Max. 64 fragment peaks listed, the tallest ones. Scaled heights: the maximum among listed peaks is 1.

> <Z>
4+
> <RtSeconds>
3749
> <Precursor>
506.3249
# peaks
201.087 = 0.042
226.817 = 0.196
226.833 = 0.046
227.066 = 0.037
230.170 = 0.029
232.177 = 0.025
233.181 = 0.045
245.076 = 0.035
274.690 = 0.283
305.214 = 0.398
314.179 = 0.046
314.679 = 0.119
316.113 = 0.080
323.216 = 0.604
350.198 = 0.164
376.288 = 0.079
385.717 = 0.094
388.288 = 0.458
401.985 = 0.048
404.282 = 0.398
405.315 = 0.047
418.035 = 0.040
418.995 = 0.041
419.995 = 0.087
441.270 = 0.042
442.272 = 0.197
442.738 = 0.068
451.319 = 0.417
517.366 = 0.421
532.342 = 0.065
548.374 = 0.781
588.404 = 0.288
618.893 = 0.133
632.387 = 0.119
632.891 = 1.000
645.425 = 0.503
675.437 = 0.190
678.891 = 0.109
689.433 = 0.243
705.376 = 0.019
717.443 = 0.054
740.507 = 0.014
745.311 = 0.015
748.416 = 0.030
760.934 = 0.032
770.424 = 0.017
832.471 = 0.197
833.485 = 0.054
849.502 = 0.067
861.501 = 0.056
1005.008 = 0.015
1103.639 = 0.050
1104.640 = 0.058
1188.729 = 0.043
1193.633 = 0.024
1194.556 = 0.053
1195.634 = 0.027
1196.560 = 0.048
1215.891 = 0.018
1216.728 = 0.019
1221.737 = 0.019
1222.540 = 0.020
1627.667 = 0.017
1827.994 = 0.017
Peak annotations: y1 +K(+304.21) 451.319 | y2 +P 548.374 | y2++ 274.690 | y3 +P 645.425 | y3++ 323.216 | b1 +(+304.21)-V 404.282 | b2 +I 517.366 | b3 +A 588.404 | b4 +E 717.443 | b5 +D 832.471 | b6++ +K(+304.21) 632.891 | b7++ +L 689.433 | a1 376.288 | int AE 201.087 | int ED-H2O 227.066 | int ED 245.076 | int AED 316.113 | int AEDK(+304.21) 748.416 | whole tag 305.214
Proposed peptides: {"(+304.21)-VIAEDK(+304.21)LPPK(+304.21)": "99%"}
PTMs: a TMTpro tag on the N-terminus, a TMTpro tag on K6 and a TMTpro tag on K10 | Elemental formula: C75[13C]21H163N15[15N]6O24 | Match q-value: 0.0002 | Measured neutral mass: 2021.270 Da | Stretches of unproven order: none

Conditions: Proteins were cut into peptides with trypsin. Run on Orbitrap Fusion Lumos.